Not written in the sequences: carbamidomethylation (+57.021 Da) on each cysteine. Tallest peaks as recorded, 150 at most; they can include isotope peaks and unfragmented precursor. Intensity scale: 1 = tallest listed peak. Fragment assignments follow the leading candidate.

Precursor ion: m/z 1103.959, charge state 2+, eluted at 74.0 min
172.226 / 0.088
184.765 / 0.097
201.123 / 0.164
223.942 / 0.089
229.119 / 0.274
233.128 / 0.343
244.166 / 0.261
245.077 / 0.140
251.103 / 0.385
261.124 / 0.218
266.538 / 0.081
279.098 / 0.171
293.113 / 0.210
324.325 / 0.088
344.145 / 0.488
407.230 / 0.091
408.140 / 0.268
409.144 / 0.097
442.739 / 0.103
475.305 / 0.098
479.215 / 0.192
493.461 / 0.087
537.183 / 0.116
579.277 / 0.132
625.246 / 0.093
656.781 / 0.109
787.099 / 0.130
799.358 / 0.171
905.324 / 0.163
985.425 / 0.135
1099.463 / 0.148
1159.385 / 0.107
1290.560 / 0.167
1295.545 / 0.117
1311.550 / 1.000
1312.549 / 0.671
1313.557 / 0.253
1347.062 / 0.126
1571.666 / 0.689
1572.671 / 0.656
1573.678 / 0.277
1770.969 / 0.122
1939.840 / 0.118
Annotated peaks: 244.166 = y2, 407.230 = y3, 579.277 = y5, 799.358 = y7, 985.425 = y9, 1099.463 = y10, 1311.550 = y12, 1571.666 = y14, 229.119 = b2, 344.145 = b3, 201.123 = a2, 233.128 = internal-PY-CO, 245.077 = internal-ED, 251.103 = internal-DY-CO, 261.124 = internal-PY, 279.098 = internal-DY, 293.113 = internal-YE, 408.140 = internal-EDY, 537.183 = internal-EDYE, 409.144 = internal-EDY isotope, 1312.549 = y12 isotope, 1313.557 = y12 2nd isotope, 1572.671 = y14 isotope, 1573.678 = y14 2nd isotope
Proposed sequence: VEDYEPYPDNGEGYGDYPK (confidence 0.99)
Molecular formula: C99H131N21O37 | Explained intensity: 77% | Bonds covered: 10 of 18

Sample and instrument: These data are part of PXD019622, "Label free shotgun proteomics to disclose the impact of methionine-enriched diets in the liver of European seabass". Sample from Dicentrarchus labrax. The sample: material: liver; time: 85 days of feeding. enzyme=trypsin. The spectra were recorded on Q Exactive.